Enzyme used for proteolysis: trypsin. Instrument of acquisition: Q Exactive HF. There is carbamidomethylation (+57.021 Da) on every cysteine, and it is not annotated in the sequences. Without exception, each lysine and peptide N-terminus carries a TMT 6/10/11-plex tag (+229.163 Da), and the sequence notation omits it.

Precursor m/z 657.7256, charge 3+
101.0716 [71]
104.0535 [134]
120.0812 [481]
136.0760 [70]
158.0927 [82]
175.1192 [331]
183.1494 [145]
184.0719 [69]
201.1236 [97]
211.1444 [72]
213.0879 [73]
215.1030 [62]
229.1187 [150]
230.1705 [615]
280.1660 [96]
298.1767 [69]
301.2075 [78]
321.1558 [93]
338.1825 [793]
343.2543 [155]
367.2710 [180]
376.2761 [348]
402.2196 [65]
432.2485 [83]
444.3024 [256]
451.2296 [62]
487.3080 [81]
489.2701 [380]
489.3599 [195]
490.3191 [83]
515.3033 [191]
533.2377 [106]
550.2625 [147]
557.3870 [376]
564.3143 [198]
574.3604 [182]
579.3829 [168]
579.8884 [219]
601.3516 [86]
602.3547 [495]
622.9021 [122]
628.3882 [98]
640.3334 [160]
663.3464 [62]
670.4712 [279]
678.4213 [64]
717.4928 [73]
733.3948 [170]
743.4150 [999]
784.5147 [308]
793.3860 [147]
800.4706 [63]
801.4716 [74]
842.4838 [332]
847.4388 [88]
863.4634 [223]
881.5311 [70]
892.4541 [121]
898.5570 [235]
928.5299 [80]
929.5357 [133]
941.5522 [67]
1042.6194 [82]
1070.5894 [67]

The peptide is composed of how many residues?
Residue count: 15.

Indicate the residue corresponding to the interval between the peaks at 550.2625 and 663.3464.
Observed 113.0839, residue mass 113.0841, matched to leucine or isoleucine (L/I).

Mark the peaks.
175.1192 = y1 +R, 338.1825 = y2 +Y, 550.2625 = y4 +PD, 663.3464 = y5 +I, 863.4634 = y7 +SI, 343.2543 = b1 +L, 444.3024 = b2 +T, 557.3870 = b3 +L, 670.4712 = b4 +L, 784.5147 = b5 +N, 898.5570 = b6 +N, 158.0927 = y1-NH3, 321.1558 = y2-NH3, 533.2377 = y4-NH3, 881.5311 = b6-NH3, 280.1660 = int(PLS-H2O), 298.1767 = int(PLS), 136.0760 = Imm-Y, 230.1705 = whole tag

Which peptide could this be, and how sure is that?
1) LTLLNNPLSIIPDYR	secure, 99%
Apparently also in the isolation window: DGLLDVVEALQSPLVDKK (4+, m/z 657.40): 376.2761 = y1, 402.2196 = b2, 515.3033 = b3, 628.3882 = b4, 743.4150 = b5, 842.4838 = b6, 941.5522 = b7, 1070.5894 = b8